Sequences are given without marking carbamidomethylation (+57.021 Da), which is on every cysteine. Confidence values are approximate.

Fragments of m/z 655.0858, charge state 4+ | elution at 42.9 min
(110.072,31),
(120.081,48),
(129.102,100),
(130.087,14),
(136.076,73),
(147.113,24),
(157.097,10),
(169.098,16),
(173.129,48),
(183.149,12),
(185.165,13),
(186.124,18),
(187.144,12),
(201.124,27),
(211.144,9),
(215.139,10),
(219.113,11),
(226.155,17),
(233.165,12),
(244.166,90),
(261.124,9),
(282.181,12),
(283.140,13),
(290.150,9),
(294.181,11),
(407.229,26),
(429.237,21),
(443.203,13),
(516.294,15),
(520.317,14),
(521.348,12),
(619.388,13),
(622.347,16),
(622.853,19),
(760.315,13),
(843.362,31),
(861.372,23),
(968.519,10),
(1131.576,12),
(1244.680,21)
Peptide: SAFHSTETIVDGKLYDAYVLYPK 0.99
PTMs: none
Precursor error: +1.1 ppm
Intensity explained: 72%
Cleavages seen: 11 of 22
Observed mass: 2616.314 Da
Identified fragments: 129.102 y1-H2O, 244.166 y2, 136.076 immonium Y, 120.081 immonium F, 110.072 immonium H, 843.362 b8-H2O, 407.229 y3, 147.113 y1, 861.372 b8, 429.237 int(TIVD), 1244.680 y10, 186.124 int(GK), 226.155 y2-H2O, 520.317 y4, 130.087 y1-NH3, 760.315 b7, 619.388 y5, 443.203 b4, 187.144 int(TI-CO), 1131.576 y9, 219.113 int(AF), 968.519 y8, 215.139 int(TI), 261.124 int(YP)

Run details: Recorded for this sample: run type: standard. Method used for fragmentation: HCD. These are synthetic peptides, not a digest.